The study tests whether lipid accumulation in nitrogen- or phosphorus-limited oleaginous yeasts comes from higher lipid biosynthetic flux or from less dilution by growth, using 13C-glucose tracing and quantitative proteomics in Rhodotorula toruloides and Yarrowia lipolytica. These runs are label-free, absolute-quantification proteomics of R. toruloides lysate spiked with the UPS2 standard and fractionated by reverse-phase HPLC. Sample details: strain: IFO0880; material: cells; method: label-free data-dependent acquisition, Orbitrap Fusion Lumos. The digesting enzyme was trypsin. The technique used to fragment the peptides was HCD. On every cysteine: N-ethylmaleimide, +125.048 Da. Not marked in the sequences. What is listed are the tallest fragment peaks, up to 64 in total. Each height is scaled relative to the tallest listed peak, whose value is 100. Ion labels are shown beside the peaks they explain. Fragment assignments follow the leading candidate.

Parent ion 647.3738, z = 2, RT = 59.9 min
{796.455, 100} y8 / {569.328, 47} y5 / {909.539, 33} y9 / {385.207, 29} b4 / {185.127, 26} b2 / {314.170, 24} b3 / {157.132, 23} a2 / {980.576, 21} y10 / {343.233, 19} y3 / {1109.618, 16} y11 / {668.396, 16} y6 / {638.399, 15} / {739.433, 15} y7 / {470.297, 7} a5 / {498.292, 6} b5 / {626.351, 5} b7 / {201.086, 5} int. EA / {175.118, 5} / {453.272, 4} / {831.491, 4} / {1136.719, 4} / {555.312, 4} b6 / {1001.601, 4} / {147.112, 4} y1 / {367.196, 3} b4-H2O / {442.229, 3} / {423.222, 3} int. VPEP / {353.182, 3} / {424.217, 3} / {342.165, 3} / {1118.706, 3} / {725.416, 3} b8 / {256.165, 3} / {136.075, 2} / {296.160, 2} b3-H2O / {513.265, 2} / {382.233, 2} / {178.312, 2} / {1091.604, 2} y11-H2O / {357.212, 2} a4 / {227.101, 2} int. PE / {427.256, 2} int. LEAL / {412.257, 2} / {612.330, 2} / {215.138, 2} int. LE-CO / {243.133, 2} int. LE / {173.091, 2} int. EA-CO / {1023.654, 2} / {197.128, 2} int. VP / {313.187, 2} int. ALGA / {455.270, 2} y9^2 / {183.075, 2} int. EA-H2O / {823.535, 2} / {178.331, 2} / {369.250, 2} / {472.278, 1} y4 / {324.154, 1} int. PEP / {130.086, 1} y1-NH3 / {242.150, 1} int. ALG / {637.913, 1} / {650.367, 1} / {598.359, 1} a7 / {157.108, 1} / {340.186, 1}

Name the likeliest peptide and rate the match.
1. ALEALGAVPEPVK (99%)

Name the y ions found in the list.
y1, y3, y4, y5, y6, y7, y8, y9, y10 and y11.

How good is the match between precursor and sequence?
We calculate m/z 647.3743, so the error is -0.7 ppm.

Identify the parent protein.
Eukaryotic translation initiation factor 3 subunit L (FGENESH: predicted gene_7.194, A0A0K3CG87, Rhodotorula toruloides), residues 50 to 62; it is shared, with other genes numbering 3.

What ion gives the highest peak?
m/z 796.455 = y8; the last 8 residues (GAVPEPVK), charge 1+.